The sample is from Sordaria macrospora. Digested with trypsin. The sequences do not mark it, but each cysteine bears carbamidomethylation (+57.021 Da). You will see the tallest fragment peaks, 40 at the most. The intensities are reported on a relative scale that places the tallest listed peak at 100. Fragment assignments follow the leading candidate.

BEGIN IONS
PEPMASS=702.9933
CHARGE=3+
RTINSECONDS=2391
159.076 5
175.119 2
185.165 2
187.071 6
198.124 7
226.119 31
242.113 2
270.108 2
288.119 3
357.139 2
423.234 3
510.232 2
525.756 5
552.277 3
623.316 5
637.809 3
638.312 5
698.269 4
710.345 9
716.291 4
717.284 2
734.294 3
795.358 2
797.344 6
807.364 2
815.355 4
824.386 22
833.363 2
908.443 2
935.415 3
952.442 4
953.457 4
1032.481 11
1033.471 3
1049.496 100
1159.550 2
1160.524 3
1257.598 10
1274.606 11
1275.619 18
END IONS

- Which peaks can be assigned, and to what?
  175.119: y1 +R, 423.234: y3 +TF, 552.277: y4 +E, 623.316: y5 +A, 710.345: y6 +S, 824.386: y7 +N, 952.442: y8 +Q, 1049.496: y9 +P, 1274.606: y11 +PQ, 637.809: y11 2+, 187.071: b2 +DA, 288.119: b3 +T, 734.294: b9, 833.363: b10 +V, 807.364: y7-NH3, 935.415: y8-NH3, 1032.481: y9-NH3, 1159.550: y10-H2O, 1160.524: y10-NH3, 1257.598: y11-NH3, 270.108: b3-H2O, 357.139: b4-H2O, 716.291: b9-H2O, 815.355: b10-H2O, 159.076: a2, 198.124: PQ-CO internal, 226.119: PQ internal

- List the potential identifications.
  DATSGGSTGVPQPQNSAETFR
Est. probability: 0.99